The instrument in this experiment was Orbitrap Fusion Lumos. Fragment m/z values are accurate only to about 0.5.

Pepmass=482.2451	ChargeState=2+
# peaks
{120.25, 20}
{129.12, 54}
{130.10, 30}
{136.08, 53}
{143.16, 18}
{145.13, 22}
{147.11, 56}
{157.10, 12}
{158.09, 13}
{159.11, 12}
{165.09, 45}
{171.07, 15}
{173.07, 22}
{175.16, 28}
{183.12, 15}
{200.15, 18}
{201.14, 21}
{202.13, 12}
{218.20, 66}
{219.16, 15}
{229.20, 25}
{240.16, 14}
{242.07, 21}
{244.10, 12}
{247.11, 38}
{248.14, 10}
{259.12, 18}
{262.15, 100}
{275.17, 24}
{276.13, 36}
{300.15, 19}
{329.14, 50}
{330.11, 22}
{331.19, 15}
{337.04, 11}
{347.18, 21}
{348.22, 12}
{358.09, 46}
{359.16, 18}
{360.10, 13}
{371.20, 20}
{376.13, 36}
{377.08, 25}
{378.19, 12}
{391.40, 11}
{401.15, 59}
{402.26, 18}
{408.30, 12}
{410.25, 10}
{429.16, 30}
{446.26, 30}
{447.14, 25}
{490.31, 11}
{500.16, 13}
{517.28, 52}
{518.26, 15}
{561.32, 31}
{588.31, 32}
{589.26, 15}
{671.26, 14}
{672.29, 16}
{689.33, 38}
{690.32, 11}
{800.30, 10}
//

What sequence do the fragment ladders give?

The precursor at m/z 482.2451 with charge 2+ has a neutral mass of 962.476 Da.

With water plus a proton (19.018) as the starting point, the y ladder from the C-terminus reads:
y1 147.11: +128.09 = K/Q
y2 218.20: +71.09 = A
y3 347.18: +128.98 = E
y4 446.26: +99.08 = V
y5 517.28: +71.02 = A
y6 588.31: +71.03 = A
y7 689.33: +101.02 = T
Final y -> MH+: 274.15 = a mass that would fit H + H

b ions, from the N-terminus, starting at a proton (1.007):
b2 275.17: +274.16 = a mass that would fit H + H
b3 376.13: +100.96 = T

So far the sequence reads {274.16}TAAVEA(K/Q), with masses in place of the unread parts.

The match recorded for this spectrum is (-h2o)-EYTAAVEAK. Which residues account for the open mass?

(-h2o)-EY accounts for the 274.16 gap (calc. 274.095).
Peptide mass: 962.471 Da (calculated).

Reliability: confident, 99%
Fragment annotation: y1 +K (147.11), y2 +A (218.20), y3 +E (347.18), y4 +V (446.26), y5 +A (517.28), y5++ (259.12), y6 +A (588.31), y7 +T (689.33), b2 +(-h2o)-EY (275.17), b3 +T (376.13), y1-H2O (129.12), y2-H2O (200.15), y2-NH3 (201.14), y7-NH3 (672.29), b3-H2O (358.09), b4-H2O (429.16), b5-H2O (500.16), a2 (247.11), imm Y (136.08), y6 13C (589.26), y7 13C (690.32)